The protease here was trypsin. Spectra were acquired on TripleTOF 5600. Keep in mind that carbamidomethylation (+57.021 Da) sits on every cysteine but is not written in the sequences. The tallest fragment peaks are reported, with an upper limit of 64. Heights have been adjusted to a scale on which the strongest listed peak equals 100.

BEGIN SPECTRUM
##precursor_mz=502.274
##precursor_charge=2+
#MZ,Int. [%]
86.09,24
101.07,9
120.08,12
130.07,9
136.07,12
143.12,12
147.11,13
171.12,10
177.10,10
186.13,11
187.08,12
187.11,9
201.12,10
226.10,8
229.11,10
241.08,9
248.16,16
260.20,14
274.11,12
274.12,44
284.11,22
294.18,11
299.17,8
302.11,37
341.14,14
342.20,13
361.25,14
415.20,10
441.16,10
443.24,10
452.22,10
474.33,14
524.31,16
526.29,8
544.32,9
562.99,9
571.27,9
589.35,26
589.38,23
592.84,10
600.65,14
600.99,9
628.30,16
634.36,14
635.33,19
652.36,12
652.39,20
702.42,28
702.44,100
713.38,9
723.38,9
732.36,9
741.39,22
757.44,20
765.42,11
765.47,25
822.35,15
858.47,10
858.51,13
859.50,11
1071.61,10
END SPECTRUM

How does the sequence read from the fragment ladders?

In neutral form, the 2+ precursor at m/z 502.274 has a mass of 1002.533 Da.

y series, read from the C-terminus, starting from water plus a proton (19.018):
y1 147.11: +128.09 = K
y2 248.16: +101.05 = T
y3 361.25: +113.09 = L/I
y4 474.33: +113.08 = L/I
y5 589.35: +115.02 = D
y6 702.44: +113.09 = L/I
Taking the last y ion from MH+ leaves 301.10 = a gap that could be D + W

Stepping through the b ions from the N-terminus, beginning from a proton (1.007):
b2 302.11: +301.10 = a gap that could be D + W
b3 415.20: +113.09 = L/I

The steps fix [301.10 Da]LDLLTK, where a mass stands for residues that they leave open. L is written for L/I.

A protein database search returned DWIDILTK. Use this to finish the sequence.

301.10: DW, 301.106 by calculation
Its calculated mass is 1002.539 Da, and the precursor gives 1002.533.

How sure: 0.90
Peak annotations: y1 = 147.11; y2 = 248.16; y3 = 361.25; y4 = 474.33; y5 = 589.35; y6 = 702.44; b2 = 302.11; b3 = 415.20; b2-H2O = 284.11; a2 = 274.12; int(IDI) = 342.20; immonium L/I = 86.09